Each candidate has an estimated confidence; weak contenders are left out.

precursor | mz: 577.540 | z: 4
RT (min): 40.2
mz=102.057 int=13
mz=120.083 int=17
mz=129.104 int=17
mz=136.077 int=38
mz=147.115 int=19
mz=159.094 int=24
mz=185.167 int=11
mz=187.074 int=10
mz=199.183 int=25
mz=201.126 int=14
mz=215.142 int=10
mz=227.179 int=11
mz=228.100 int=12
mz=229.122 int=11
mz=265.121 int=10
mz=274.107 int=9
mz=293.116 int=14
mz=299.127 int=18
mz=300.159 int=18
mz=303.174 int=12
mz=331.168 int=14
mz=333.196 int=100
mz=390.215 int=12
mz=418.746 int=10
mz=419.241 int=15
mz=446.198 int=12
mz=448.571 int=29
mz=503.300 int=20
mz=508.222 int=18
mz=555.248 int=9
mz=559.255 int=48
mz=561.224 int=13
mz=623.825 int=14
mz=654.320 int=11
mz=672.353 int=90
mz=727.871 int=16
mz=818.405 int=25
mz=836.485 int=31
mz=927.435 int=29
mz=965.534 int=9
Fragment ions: 390.215 [y4], 503.300 [y5 +I], 836.485 [y8 +PHV], 418.746 [y8++], 965.534 [y9 +E], 623.825 [y12++ +SGH], 672.353 [y13++ +P], 448.571 [y13+++], 818.405 [y15++ +YE], 274.107 [b3 +DGT], 727.871 [y14-H2O++], 555.248 [b6-H2O], 654.320 [b7-H2O], 300.159 [int. GEL], 508.222 [int. PSGHE], 102.057 [imm. E], 136.077 [imm. Y]
Match: DGTGELVYEPSGHEPHVIAGSR
Confidence in the match: 0.90
PTMs: none
Molecular formula: C99H151N29O35
Calculated mass: 2306.0927 Da
Share of listed intensity explained: 44%
Neutral mass: 2306.131 Da

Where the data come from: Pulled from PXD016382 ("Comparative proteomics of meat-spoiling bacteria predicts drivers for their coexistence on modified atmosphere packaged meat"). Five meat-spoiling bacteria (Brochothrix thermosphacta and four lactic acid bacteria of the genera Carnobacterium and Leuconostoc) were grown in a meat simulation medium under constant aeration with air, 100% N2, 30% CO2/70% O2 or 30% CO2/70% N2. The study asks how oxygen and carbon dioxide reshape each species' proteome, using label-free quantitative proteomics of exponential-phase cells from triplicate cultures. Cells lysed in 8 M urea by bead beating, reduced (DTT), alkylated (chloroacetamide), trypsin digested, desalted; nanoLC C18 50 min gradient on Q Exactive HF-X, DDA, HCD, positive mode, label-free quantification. Recorded for this sample: material: bacterial cells; medium: meat simulation medium; time: exponential growth phase. The protease used was trypsin. Instrument: Q Exactive HF-X, HCD.